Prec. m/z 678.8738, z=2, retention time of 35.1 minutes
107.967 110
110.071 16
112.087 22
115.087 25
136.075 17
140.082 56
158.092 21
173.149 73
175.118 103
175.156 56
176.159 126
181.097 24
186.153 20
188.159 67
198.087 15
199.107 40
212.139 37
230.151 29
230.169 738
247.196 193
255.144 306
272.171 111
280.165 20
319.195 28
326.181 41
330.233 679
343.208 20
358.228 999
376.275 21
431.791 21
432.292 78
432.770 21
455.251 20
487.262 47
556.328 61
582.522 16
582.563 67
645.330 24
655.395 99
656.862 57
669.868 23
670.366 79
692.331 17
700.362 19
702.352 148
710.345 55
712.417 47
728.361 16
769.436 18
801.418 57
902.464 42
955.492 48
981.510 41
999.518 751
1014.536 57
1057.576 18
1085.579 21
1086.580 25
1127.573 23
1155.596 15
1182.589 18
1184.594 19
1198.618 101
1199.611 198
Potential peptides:
#1 [+229.1629]-QPTVGGTGSAPR (confidence 99%)
Formula: C54[13C]4H98N17[15N]O19 | Calculated monoisotopic mass: 1355.7360 Da | Share of listed intensity explained: 73% | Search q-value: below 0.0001 | Protein match: AT-rich interactive domain-containing protein 2 (Arid2, E9Q7E2) | Taxon: Mus musculus | Measured neutral mass: 1355.733 Da | Residues the ladder does not order: G8-S9
Annotated peaks:
- y1, 175.12
- y2, 272.17
- y3, 343.21
- y5, 487.26
- y7, 645.33
- y8, 702.35
- y9, 801.42
- y10, 902.46
- y11, 999.52
- b1, 358.23
- b3, 556.33
- b4, 655.40
- b5, 712.42
- b6, 769.44
- b9, 1014.54
- b10, 1085.58
- y1-17, 158.09
- y2-17, 255.14
- y3-17, 326.18
- y11-18, 981.51
- a1, 330.23
- a10, 1057.58
- parent-18^2, 669.87
- parent-17^2, 670.37
- int PT-18, 181.10
- int PT, 199.11
- imm(R-17), 112.09
- whole tag, 230.17
- b10 isotope, 1086.58

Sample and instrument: The specimen is from Mus musculus. Experimental condition: material: CD4+ T cell blasts; extract: streptavidin affinity purification; mixed: p110δ-AviTag vs control pull-down, unstimulated vs TCR-stimulated. Cleaved with trypsin. Tandem mass spectra were obtained on Q Exactive Plus by means of HCD fragmentation.